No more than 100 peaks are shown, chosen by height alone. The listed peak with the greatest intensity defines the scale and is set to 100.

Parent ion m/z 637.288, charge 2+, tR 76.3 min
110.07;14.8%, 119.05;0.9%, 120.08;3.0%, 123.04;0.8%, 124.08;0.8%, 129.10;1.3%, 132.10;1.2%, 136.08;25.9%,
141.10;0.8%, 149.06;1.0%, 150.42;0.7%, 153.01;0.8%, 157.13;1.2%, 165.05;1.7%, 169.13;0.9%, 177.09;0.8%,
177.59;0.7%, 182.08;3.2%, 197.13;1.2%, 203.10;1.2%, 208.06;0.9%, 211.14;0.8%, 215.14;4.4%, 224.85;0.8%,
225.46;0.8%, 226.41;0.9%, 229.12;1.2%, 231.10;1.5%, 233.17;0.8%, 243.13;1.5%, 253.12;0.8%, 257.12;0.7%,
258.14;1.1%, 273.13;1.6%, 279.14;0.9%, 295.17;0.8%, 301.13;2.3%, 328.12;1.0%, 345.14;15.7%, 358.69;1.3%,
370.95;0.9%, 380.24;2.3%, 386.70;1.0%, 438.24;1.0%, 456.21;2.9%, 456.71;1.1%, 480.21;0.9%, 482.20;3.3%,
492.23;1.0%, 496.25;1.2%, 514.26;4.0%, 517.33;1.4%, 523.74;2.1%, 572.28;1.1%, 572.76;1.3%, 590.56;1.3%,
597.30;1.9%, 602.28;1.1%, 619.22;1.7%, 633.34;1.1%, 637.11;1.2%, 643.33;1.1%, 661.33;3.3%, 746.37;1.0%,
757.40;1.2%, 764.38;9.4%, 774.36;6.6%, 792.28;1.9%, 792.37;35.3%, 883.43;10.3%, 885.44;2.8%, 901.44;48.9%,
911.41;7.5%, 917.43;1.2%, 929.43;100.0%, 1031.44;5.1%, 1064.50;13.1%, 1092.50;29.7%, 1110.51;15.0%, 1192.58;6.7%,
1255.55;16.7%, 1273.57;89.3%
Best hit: ELDRFMHYY (99%)
PTMs: none
Calculated mass: 1272.5597 Da
Share of listed intensity explained: 81%
From protein: Ankyrin repeat and IBR domain-containing protein 1 (ANKIB1, Q9P2G1)
Location: 594-602
Observed mass: 1272.561 Da
Residues the ladder does not order: D3-R4
Fragment annotation:
imm(H)	110.07
imm(F)	120.08
imm(Y)	136.08
y(1)	182.08
a(2)	215.14
int(LD)	229.12
b(2)	243.13
int(HY-CO)	273.13
int(HY)	301.13
y(2)	345.14
b(7)-H2O 2+	456.21
b(7)-NH3 2+	456.71
y(3)	482.20
b(4)-H2O	496.25
b(4)	514.26
int(RFMH)	572.28
y(8) 2+	572.76
a(5)	633.34
b(5)-H2O	643.33
b(5)	661.33
a(6)	764.38
b(6)-H2O	774.36
b(6)	792.37
a(7)	901.44
b(7)-H2O	911.41
b(7)	929.43
y(7)	1031.44
a(8)	1064.50
b(8)	1092.50
p	1273.57

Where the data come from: Sample: Homo sapiens. Experimental condition: material: primary tumor tissue (large intestine); clinical group: mucinous adenocarcinoma; extract: HLA class I peptides (W6/32 immunoprecipitation). Data were acquired on peptides that had not been treated with a protease. Acquisition was done on Orbitrap Ascend.